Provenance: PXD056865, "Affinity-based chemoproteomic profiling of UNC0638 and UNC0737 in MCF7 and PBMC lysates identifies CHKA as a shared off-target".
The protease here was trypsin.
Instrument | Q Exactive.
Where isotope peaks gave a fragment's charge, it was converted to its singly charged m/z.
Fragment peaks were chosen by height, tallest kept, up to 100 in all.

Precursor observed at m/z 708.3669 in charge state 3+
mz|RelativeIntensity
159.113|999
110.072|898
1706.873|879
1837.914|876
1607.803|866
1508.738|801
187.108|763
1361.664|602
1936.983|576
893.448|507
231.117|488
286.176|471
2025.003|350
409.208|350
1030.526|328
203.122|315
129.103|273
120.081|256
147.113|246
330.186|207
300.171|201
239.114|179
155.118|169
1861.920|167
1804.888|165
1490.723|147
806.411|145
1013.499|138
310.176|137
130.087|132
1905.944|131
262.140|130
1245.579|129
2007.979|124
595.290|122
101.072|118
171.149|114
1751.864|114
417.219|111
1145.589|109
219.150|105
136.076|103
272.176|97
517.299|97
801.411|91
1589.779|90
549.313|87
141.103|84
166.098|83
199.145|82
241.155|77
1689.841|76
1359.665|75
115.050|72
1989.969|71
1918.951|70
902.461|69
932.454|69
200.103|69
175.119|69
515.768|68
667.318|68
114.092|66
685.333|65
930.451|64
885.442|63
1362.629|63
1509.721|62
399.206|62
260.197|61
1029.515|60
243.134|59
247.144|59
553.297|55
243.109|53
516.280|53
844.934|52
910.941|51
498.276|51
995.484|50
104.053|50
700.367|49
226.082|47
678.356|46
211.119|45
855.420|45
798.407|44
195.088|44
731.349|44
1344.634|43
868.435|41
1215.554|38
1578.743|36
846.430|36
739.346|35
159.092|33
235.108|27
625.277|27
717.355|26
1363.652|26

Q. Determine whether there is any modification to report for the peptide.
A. No.

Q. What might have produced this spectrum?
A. {"SVVMVVFSEDKNRDEQLK": 0.99}

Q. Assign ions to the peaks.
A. y1 = 147.11, y2 = 260.20, y4 = 517.30, y7 = 902.46, y9 = 1145.59, y11 = 1361.66, y12 = 1508.74, y13 = 1607.80, y14 = 1706.87, y15 = 1837.91, y16 = 1936.98, b2 = 187.11, b3 = 286.18, b4 = 417.22, b5 = 516.28, b16(2+) = 932.45, y1-H2O = 129.10, y1-NH3 = 130.09, y7-NH3 = 885.44, y11-NH3 = 1344.63, y12-H2O = 1490.72, y14-NH3 = 1689.84, y14-H2O(2+) = 844.93, y15-NH3(2+) = 910.94, b4-H2O = 399.21, b5-H2O = 498.28, a2 = 159.11, int(VV-CO) = 171.15, int(VV) = 199.15, int(VM-CO) = 203.12, int(VF-CO) = 219.15, int(VM) = 231.12, int(FS) = 235.11, int(VF) = 247.14, int(VVM) = 330.19, Imm-Q = 101.07, Imm-M = 104.05, Imm-F = 120.08